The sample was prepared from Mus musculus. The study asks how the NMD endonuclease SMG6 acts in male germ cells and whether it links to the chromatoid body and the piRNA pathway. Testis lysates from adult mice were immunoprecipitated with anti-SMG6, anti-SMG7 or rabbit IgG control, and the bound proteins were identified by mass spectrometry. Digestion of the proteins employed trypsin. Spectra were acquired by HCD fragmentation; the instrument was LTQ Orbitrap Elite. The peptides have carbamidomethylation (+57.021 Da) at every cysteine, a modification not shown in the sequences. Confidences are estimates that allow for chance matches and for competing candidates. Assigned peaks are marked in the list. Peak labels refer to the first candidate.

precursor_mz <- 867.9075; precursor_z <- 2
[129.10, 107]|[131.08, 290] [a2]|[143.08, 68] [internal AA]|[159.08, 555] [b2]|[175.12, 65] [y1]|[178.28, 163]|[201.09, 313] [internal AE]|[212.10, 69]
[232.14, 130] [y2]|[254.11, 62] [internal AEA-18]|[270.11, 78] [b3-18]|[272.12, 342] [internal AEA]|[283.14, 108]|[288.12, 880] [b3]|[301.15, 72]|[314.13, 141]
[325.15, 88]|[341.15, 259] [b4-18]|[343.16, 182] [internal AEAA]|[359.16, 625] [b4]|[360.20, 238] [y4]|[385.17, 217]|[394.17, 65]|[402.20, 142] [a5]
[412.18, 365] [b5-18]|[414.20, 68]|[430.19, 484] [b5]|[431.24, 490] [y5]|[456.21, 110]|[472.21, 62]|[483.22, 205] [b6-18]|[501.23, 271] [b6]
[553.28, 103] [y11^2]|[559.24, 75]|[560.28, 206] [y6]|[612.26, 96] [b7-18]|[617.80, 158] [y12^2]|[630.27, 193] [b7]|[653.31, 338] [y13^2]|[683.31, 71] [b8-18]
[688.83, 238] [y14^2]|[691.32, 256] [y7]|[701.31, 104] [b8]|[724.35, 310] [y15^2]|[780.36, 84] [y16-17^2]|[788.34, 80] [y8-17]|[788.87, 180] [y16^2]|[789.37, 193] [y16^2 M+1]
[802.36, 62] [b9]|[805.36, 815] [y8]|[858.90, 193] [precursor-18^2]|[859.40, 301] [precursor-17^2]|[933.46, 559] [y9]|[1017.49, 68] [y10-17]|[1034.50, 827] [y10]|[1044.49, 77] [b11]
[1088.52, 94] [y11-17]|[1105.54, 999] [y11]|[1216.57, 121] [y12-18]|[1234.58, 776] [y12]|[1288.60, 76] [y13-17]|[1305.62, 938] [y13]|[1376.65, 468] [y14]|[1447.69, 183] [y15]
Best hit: SAEAAAEATKNMEAGAGR
Confidence: firm
Chemical formula: C68H115N23O28S
Theoretical neutral mass: 1733.8003 Da
Mass error: +0.1 ppm
Share of listed intensity explained: 92%
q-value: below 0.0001
Protein: Triokinase/FMN cyclase (Tkfc, Q8VC30)
Protein positions: 526-543
Taxon: Mus musculus
Measured neutral mass: 1733.800 Da
Order not shown by the fragments: S1-A2, G15-A16